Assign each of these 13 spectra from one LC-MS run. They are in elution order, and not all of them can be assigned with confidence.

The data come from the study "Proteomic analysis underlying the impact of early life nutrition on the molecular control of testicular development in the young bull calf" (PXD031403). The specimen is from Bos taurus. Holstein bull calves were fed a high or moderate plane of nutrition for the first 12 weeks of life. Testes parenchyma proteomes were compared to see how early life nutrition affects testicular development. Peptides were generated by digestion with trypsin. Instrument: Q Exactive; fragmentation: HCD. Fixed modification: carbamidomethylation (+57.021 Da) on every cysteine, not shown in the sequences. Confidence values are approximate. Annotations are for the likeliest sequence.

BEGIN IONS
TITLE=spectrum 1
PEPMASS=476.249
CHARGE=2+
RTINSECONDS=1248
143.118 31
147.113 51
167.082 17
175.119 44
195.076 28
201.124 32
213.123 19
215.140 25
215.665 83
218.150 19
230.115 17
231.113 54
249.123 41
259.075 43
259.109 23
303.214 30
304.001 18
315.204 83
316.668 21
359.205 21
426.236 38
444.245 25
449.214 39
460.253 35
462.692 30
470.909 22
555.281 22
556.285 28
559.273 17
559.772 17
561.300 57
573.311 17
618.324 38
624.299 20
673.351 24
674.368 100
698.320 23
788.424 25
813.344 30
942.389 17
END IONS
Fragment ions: y1 at 175.119; y5 at 618.324; y2 at 303.214; y7 at 788.424
Sequences that fit:
1) YGIEADKR (probable, 90%)

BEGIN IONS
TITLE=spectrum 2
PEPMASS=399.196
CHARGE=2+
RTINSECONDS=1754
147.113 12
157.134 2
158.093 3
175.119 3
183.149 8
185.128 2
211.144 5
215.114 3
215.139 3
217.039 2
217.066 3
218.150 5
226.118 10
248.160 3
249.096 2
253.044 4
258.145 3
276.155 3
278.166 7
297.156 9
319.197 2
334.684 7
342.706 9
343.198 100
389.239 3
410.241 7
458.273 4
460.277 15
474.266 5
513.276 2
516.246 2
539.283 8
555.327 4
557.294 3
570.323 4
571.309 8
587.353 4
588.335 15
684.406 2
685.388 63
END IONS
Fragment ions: y1 at 147.113; y2 at 218.150; b5-CH4SO at 516.246
Sequences that fit:
1) M(+15.99)FAVDAK (probable, 90%)

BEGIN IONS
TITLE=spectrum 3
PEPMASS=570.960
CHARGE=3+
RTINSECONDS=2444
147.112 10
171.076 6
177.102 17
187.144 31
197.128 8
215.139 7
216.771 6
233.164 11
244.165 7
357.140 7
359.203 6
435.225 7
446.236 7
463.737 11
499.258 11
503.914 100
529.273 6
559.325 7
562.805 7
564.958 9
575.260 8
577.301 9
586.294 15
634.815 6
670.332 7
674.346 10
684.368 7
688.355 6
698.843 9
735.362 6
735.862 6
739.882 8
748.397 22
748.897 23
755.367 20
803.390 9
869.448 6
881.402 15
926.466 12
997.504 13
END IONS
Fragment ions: y1 at 147.112; prec-H2O(3+) at 564.958; y13(2+) 13C at 735.862; y13(2+) at 735.362
Sequences that fit:
1) QLEELQASHTDLQAK (uncertain, 60%)
2) none of these (uncertain, 40%)

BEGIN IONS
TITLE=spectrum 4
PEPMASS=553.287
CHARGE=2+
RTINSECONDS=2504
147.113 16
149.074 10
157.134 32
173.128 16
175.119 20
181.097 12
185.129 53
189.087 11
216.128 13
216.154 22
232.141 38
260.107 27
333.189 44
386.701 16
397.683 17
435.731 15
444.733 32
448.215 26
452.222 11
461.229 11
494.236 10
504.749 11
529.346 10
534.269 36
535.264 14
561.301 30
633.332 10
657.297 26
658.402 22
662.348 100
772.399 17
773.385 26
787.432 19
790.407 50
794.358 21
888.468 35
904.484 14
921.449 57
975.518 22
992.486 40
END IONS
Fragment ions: y6 at 662.348; y8 at 921.449; b2 at 185.129; y7 at 790.407; y3 at 333.189; y9 at 992.486; y2 at 232.141; a2 at 157.134; y5 at 561.301; int. MQ at 260.107; y4 at 448.215; b7 at 773.385; y1 at 175.119; y7-H2O at 772.399; y7-H2O(2+) at 386.701; y8(2+) at 461.229; y8-H2O(2+) at 452.222
Sequences that fit:
1) IAMQTLDTGR (secure, 99%)

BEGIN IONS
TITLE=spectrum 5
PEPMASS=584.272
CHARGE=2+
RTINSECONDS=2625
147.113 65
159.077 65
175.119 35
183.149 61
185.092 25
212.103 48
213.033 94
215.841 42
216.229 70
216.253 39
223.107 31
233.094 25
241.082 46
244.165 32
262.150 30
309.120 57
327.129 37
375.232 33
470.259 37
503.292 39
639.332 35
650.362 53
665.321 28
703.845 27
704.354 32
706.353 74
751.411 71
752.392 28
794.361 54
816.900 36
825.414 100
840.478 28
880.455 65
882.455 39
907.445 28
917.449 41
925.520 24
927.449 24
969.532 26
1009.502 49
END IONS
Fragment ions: y1 at 147.113; y7 at 794.361; y6 at 665.321; y8 at 907.445; a2 at 233.094
Sequences that fit:
1) EMIEDAGFQK (probable, 85%)
2) DRSGSSQSTSR (outside chance, 5%)

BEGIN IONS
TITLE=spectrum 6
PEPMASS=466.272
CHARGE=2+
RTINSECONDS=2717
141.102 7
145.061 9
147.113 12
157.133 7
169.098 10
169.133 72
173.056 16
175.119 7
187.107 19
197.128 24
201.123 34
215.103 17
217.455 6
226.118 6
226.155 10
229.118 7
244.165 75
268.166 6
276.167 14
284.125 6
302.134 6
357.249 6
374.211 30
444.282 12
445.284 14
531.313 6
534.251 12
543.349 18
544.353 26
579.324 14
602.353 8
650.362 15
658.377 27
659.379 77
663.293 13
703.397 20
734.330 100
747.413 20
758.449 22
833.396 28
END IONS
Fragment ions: y6(2+) at 374.211; y6 at 747.413; y5 at 650.362; y4 at 579.324; a2 at 157.133; y1 at 175.119
Sequences that fit:
1) LAPAQYIR (probable, 90%)

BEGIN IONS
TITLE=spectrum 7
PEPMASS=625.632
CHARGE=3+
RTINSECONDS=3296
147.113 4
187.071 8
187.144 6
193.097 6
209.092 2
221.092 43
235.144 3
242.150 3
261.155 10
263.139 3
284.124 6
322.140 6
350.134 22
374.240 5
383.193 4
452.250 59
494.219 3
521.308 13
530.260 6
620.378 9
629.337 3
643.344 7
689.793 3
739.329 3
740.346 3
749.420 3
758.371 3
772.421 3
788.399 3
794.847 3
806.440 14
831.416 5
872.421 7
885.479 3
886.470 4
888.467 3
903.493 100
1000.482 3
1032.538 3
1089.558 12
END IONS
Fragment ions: b6-NH3 at 643.344; y13(2+) at 739.329; y12(2+) at 689.793; b8 at 888.467; y14-NH3(2+) at 794.847; b7-NH3 at 758.371
Sequences that fit:
1) GVIQVYDLGHDGQGM(+15.99)NR (uncertain, 60%)
2) none of these (uncertain, 40%)

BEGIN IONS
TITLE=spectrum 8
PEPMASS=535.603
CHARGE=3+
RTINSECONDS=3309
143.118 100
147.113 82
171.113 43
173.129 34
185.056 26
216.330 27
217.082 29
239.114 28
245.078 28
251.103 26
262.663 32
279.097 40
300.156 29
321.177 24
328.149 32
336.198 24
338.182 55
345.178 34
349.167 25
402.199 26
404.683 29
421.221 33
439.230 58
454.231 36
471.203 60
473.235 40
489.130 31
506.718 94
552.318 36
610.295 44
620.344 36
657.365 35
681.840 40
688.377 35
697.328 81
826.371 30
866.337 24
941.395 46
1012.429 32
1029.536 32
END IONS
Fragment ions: y1 at 147.113; b2 at 279.097; y12(2+) at 620.344; y10 at 1029.536; a2 at 251.103; y3 at 321.177
Sequences that fit:
1) YDSPINSASHVLSSK (probable, 90%)

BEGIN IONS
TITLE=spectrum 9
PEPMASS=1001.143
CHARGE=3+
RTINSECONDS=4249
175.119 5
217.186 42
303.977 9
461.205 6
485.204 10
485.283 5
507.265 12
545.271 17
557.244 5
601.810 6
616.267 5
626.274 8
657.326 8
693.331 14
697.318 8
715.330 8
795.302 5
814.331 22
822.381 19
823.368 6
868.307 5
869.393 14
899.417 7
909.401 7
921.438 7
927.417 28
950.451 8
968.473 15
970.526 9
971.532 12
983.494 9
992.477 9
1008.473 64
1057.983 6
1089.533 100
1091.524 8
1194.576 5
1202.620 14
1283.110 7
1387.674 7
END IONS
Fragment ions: y11 at 1089.533; y22(2+) at 1008.473; y8 at 822.381; y11(2+) at 545.271; b11-H2O at 968.473; y12 at 1202.620; y7 at 693.331; b10-H2O at 869.393; y5 at 507.265; y10 at 992.477; b8-H2O at 697.318; y13-NH3(2+) at 657.326; b8 at 715.330; y14 at 1387.674; y9 at 921.438; y12(2+) at 601.810; y1 at 175.119; b7 at 616.267
Sequences that fit:
1) AEAEGASVATVPGSGADGSGQLPAVEGEGFGAR (probable, 90%)

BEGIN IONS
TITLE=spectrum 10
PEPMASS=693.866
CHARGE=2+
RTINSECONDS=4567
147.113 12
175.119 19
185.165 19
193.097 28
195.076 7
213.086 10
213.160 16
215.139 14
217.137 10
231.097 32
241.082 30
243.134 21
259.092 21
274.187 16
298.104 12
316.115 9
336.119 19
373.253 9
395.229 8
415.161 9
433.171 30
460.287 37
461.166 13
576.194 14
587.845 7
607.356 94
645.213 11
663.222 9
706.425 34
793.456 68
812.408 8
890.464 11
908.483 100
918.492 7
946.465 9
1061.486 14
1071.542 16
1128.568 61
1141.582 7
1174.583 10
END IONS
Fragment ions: a2 at 185.165; b2 at 213.160; y9 at 1061.486; y1 at 147.113; y10 at 1174.583; y8 at 946.465
Sequences that fit:
1) VLIDGVEWNDVK (probable, 90%)

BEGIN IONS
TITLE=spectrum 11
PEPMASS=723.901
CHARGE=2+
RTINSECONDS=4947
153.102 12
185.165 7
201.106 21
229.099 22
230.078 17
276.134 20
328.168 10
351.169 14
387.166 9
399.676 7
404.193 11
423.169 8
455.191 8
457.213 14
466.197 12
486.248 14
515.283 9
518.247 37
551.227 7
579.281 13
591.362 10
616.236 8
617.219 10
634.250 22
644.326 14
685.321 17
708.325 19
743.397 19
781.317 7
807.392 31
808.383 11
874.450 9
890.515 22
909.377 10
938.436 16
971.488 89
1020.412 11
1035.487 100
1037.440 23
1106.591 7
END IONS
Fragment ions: y8 at 890.515; y5-H2O at 515.283; y10 at 1106.591; a2 at 185.165
Sequences that fit:
1) LVQDTPFLTSLGR (uncertain, 60%)
2) none of these (uncertain, 40%)

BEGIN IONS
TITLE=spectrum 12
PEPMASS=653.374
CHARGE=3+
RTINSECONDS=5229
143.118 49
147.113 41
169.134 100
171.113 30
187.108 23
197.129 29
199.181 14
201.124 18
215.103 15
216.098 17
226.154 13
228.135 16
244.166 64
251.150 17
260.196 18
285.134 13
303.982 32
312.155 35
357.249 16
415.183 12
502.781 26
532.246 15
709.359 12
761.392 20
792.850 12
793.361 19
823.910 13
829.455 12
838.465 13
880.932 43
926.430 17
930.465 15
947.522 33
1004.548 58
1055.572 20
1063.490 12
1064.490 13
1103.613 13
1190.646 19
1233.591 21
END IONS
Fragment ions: y2 at 244.166; y9 at 1004.548; a2 at 143.118; y1 at 147.113; y8 at 947.522; b2 at 171.113; y9(2+) at 502.781; y11 at 1190.646; y3 at 357.249; y10 at 1103.613; y2-H2O at 226.154; b9-NH3 at 838.465; y16-NH3(2+) at 829.455
Sequences that fit:
1) GLINTGVLSVGPDQHLLPK (probable, 90%)

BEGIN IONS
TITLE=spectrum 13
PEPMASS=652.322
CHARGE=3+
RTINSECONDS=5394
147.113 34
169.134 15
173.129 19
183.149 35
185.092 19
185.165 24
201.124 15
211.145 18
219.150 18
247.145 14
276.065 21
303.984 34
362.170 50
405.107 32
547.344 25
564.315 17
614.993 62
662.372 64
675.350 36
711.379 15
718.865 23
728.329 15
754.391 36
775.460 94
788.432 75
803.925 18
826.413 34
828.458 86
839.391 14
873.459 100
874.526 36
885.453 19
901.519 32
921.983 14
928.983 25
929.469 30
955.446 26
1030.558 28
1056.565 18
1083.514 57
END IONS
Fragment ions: y1 at 147.113; a2 at 173.129; b2 at 201.124; y6 at 728.329
Sequences that fit:
1) SLPASLAEPDFVM(+15.99)TDFAK (uncertain, 60%)
2) none of these (uncertain, 40%)
Looks chimeric with: LVDHVFDEQVIDSLTVK (3+), giving y5 at 547.344; b5 at 564.315; y6 at 662.372; b6 at 711.379; y7 at 775.460; b7 at 826.413; y8 at 874.526; b8 at 955.446; b9 at 1083.514